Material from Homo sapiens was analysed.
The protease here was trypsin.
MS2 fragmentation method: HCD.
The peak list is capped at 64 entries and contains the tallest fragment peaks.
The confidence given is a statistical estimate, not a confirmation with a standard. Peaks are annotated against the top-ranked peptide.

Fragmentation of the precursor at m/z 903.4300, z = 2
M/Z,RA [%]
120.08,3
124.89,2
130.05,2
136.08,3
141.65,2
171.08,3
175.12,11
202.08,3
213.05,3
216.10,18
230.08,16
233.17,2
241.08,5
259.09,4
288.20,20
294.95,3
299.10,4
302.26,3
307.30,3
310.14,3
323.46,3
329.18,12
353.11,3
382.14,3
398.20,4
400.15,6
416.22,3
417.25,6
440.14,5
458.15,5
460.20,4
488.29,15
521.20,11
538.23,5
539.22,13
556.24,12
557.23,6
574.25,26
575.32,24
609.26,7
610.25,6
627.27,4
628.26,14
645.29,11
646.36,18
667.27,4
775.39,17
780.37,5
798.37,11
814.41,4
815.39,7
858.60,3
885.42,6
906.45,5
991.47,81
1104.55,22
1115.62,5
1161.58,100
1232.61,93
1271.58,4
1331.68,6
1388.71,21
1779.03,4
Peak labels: 175.12 (y1+ +R), 288.20 (y2+ +L), 417.25 (y3+ +E), 488.29 (y4+ +A), 575.32 (y5+ +S), 646.36 (y6+ +A), 775.39 (y7+ +E), 991.47 (y9+ +SE), 1104.55 (y10+ +L), 1161.58 (y11+ +G), 1232.61 (y12+ +A), 1331.68 (y13+ +V), 1388.71 (y14+ +G), 230.08 (b2+ +NN(+0.98)), 574.25 (b6+), 645.29 (b7+ +A), 815.39 (b9+ +GL), 213.05 (b2-NH3+), 299.10 (b3-H2O+), 400.15 (b4-H2O+), 458.15 (b5-NH3+), 556.24 (b6-H2O+), 557.23 (b6-NH3+), 628.26 (b7-NH3+), 798.37 (b9-NH3+), 202.08 (a2+), 241.08 (internal EE-H2O), 259.09 (internal EE), 329.18 (internal TGVA)
Call: NN(+0.98)STGVAGLSEEASAELR
Estimated confidence: probable
Other possibilities: N(+0.98)NSTGVAGLSEEASAELR - unlikely
Formula: C72H120N22O32
Share of listed intensity explained: 79%
Cleavages seen: 14 of 17
From protein: Sarcoplasmic reticulum histidine-rich calcium-binding protein (HRC, P23327)
Stretches of unproven order: N1-N2, S3-T4, S10-E11